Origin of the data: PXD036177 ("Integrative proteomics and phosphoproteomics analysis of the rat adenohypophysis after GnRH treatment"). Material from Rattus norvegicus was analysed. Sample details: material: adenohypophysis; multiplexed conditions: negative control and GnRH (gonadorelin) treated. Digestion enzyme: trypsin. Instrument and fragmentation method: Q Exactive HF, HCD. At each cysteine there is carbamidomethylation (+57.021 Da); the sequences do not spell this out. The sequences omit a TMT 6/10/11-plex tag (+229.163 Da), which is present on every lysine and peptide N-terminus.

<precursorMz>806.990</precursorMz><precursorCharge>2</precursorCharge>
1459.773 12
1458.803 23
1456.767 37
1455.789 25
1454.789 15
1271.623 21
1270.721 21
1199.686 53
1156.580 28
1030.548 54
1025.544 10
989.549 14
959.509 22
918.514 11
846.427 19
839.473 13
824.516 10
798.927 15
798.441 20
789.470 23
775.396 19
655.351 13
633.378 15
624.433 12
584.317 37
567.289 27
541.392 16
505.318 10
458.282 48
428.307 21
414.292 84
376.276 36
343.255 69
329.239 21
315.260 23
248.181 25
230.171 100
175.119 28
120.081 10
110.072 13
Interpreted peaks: 376.28 y1 +K, 505.32 y2 +E, 633.38 y3 +Q, 789.47 y5 +GV, 918.51 y6 +E, 989.55 y7 +A, 1199.69 y9 +PL, 1270.72 y10 +A, 343.26 b1 +L, 414.29 b2 +A, 624.43 b4 +PL, 824.52 b6 +AE, 315.26 a1, 230.17 cleaved tag
Sequence: LAPLAEGVQEK
Certainty: 0.99
PTMs: only the fixed ones
Chemical formula: C67[13C]8H127N15[15N]2O21
Protein: Apolipoprotein A-IV (Apoa4, P02651)
Position in protein: 223-233
Organism: Rattus norvegicus
Order taken from the database: P3-L4, G7-V8
Likely co-fragmented peptide: LDMGEALAPPSQR [z=2] - 175.12 y1, 458.28 b2, 584.32 y5, 655.35 y6, 839.47 y8, 846.43 b6, 959.51 b7, 1025.54 y10, 1030.55 b8, 1156.58 y11